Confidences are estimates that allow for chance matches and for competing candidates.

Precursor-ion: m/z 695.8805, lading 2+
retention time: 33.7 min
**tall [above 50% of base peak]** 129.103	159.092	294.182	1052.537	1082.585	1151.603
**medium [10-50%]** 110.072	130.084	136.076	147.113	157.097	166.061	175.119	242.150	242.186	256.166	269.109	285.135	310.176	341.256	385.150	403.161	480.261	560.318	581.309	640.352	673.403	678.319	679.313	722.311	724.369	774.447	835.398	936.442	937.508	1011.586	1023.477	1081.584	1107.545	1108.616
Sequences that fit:
1. GRVPLLAVC[+57.0215]DYK, 60%
Observed mass: 1389.746 Da
Fragment ions: y1-H2O 129.103, y1-NH3 130.084, imm Y 136.076, y1 147.113, y2 310.176, b10 1081.584

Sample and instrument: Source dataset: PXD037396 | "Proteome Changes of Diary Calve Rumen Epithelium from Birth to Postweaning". Sample species: Bos taurus. Digest: trypsin. MS/MS on Q Exactive HF, fragmentation by HCD.